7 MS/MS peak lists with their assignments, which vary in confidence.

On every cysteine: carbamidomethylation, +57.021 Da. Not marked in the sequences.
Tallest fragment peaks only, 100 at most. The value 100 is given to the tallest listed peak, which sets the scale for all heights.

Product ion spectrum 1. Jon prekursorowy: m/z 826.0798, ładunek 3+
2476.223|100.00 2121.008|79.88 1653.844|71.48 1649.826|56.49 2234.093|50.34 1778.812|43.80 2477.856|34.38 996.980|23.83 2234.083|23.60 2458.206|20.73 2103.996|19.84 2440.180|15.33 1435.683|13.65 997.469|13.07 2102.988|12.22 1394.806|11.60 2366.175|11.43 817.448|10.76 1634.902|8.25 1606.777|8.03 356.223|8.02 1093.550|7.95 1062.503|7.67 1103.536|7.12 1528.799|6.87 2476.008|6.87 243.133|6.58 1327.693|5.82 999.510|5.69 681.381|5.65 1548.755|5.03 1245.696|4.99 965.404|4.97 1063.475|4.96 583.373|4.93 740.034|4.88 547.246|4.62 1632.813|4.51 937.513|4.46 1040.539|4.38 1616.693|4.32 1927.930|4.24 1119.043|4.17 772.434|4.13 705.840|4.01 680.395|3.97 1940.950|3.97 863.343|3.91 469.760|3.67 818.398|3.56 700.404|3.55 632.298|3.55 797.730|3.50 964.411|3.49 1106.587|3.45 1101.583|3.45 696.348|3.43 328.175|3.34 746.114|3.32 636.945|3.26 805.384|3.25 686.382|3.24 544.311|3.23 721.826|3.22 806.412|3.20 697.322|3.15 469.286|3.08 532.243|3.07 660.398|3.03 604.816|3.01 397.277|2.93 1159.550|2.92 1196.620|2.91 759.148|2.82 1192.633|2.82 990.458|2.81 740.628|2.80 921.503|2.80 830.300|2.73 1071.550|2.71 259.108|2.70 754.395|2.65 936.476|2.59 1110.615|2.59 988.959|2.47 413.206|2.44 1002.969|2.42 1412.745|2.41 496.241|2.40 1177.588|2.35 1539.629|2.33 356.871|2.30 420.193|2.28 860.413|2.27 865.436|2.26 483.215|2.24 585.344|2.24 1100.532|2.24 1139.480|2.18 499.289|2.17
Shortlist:
* ELIQK(hib)DDITASLVTTDHSEM(ox)K (strong)
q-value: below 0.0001
What each peak is: b2 = 243.133 | b3 = 356.223 | y9(2+) = 532.243 | y11(2+) = 632.298 | b5-18 = 680.395 | b5-17 = 681.381 | y7 = 863.343 | y8 = 964.411 | y17(2+) = 996.980 | y9 = 1063.475 | y10-17 = 1159.550 | b10-17 = 1196.620 | y13 = 1435.683 | y14 = 1548.755 | y16 = 1778.812 | y18-18 = 2102.988 | y18-17 = 2103.996 | y18 = 2121.008 | y19 = 2234.083 | parent = 2476.223

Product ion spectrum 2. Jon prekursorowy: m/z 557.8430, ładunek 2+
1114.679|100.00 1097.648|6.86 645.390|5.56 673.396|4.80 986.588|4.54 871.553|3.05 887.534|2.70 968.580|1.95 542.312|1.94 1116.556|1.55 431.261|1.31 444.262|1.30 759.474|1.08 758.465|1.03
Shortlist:
* KDLLK(hib)ANVK (weak)
What each peak is: y4 = 431.261 | y5 = 645.390 | y6 = 758.465 | y7 = 871.553 | b8 = 968.580 | y8 = 986.588 | parent = 1114.679

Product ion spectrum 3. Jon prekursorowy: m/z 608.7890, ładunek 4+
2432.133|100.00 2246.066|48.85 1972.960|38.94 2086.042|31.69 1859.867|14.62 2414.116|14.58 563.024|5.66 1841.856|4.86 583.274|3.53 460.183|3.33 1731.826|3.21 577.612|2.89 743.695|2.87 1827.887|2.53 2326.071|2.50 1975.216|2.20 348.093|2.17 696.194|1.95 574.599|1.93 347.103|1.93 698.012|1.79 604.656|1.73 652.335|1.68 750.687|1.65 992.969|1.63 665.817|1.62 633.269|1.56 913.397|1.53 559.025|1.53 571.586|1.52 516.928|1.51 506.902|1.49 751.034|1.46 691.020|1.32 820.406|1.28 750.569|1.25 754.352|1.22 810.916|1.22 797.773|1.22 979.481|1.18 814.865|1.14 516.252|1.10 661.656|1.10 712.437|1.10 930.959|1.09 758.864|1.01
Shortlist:
* DACIIEK(hib)GEEHCGHLIEAHK (very weak)
What each peak is: b3 = 347.103 | b4 = 460.183 | internal CIIE = 516.252 | y14(3+) = 577.612 | y11(2+) = 665.817 | y13(2+) = 758.864 | y15-18 = 1841.856 | y15 = 1859.867 | y16 = 1972.960 | y17 = 2086.042 | y18 = 2246.066 | parent = 2432.133

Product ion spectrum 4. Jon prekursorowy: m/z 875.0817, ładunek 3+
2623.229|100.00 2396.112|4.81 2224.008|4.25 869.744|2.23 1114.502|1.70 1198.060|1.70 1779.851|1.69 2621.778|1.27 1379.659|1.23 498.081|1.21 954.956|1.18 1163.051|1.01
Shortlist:
* VEAVNMAEGIIHDTETK(hib)M(ox)EEFK (very weak)
What each peak is: y15(2+) = 954.956 | y20(2+) = 1198.060 | b13 = 1379.659 | y14 = 1779.851 | parent = 2623.229

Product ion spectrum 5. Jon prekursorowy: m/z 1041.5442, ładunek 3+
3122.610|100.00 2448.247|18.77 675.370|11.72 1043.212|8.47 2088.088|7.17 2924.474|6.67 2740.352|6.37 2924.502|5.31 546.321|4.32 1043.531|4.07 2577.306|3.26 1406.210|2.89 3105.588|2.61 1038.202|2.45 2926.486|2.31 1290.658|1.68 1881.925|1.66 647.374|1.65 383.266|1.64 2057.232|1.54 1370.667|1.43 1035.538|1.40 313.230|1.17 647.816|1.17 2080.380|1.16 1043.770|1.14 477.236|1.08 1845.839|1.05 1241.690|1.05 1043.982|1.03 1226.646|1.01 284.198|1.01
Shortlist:
* VVLAYEPVWAIGTGK(lac)TATPQQAQEVHEK (very weak)
What each peak is: internal VLA = 284.198 | b4 = 383.266 | internal LAYE = 477.236 | b5 = 546.321 | a6 = 647.374 | y11(2+) = 647.816 | b6 = 675.370 | parent-18(3+) = 1035.538 | b11 = 1241.690 | y24(2+) = 1370.667 | y25(2+) = 1406.210 | y17 = 1881.925 | y22 = 2448.247 | y23 = 2577.306 | y24 = 2740.352 | y26 = 2924.474 | parent = 3122.610

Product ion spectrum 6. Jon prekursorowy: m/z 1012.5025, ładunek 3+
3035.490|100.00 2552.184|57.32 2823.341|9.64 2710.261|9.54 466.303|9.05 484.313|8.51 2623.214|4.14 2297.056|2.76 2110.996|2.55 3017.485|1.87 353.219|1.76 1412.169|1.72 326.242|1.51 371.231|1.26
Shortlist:
* VIISAPSADAPMFVM(ox)GVNHEK(hib)YDNSLK (very weak)
* VIISAPSADAPM(ox)FVMGVNHEK(hib)YDNSLK (very weak)
What each peak is (first sequence): b3 = 326.242 | b5-18 = 466.303 | b5 = 484.313 | y25(2+) = 1412.169 | y17 = 2110.996 | y19 = 2297.056 | y22 = 2552.184 | y23 = 2623.214 | y24 = 2710.261 | y25 = 2823.341 | parent = 3035.490

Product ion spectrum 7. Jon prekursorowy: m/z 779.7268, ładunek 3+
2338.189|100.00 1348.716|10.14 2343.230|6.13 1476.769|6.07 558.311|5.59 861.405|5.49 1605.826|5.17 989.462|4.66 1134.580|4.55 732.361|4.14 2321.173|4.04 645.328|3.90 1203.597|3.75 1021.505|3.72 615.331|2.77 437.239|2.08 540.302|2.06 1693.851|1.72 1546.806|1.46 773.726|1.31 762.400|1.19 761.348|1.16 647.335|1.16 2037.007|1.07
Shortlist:
* HQHMGAVFLLK(hib)QESGGDLQR (weak)
What each peak is: y6 = 645.328 | y7 = 732.361 | b7 = 761.348 | parent-18(3+) = 773.726 | y8 = 861.405 | y9 = 989.462 | b9 = 1021.505 | b10 = 1134.580 | y10 = 1203.597 | b11 = 1348.716 | b12 = 1476.769 | b13 = 1605.826

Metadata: The origin of the sample is Mus musculus. The peptides come from proteins digested with trypsin. The instrument used was timsTOF Pro. Note that fragments of known charge are reported as if singly charged.